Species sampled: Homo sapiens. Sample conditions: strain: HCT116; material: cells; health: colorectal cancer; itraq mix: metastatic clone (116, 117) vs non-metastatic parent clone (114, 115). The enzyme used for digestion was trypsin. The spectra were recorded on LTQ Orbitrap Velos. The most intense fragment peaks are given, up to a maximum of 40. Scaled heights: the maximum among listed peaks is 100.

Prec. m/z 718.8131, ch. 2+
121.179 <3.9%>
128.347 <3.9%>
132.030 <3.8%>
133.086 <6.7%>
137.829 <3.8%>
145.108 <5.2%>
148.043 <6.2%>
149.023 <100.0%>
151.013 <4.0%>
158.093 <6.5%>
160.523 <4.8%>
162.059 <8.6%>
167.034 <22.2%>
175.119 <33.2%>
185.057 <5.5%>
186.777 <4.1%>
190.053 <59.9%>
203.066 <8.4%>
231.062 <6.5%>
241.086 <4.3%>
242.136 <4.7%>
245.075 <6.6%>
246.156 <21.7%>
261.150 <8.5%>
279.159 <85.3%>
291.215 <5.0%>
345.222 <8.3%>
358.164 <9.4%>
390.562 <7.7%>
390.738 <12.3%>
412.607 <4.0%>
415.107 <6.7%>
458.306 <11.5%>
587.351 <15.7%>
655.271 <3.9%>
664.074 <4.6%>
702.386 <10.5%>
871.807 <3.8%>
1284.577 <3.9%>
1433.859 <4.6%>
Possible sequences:
1. (+42.01)-M(+15.99)DDDSLDELVAR 0.99
Modifications: acetylation on the N-terminus and oxidation on M1 | Elemental formula: C57H93N15O26S | Precursor error: -1.4 ppm | Bond coverage: 6 of 11 | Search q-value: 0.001
Explained peaks:
121.179 <3.9%> "unassigned"
128.347 <3.9%> "unassigned"
132.030 <3.8%> "unassigned"
133.086 <6.7%> "unassigned"
137.829 <3.8%> "unassigned"
145.108 <5.2%> "unassigned"
148.043 <6.2%> "unassigned"
149.023 <100.0%> "unassigned"
151.013 <4.0%> "unassigned"
158.093 <6.5%> "y1-NH3"
160.523 <4.8%> "unassigned"
162.059 <8.6%> "a1"
167.034 <22.2%> "unassigned"
175.119 <33.2%> "y1"
185.057 <5.5%> "unassigned"
186.777 <4.1%> "unassigned"
190.053 <59.9%> "b1"
203.066 <8.4%> "unassigned"
231.062 <6.5%> "unassigned"
241.086 <4.3%> "unassigned"
242.136 <4.7%> "unassigned"
245.075 <6.6%> "unassigned"
246.156 <21.7%> "y2"
261.150 <8.5%> "unassigned"
279.159 <85.3%> "unassigned"
291.215 <5.0%> "unassigned"
345.222 <8.3%> "y3"
358.164 <9.4%> "unassigned"
390.562 <7.7%> "unassigned"
390.738 <12.3%> "unassigned"
412.607 <4.0%> "unassigned"
415.107 <6.7%> "unassigned"
458.306 <11.5%> "y4"
587.351 <15.7%> "y5"
655.271 <3.9%> "unassigned"
664.074 <4.6%> "unassigned"
702.386 <10.5%> "unassigned"
871.807 <3.8%> "unassigned"
1284.577 <3.9%> "unassigned"
1433.859 <4.6%> "unassigned"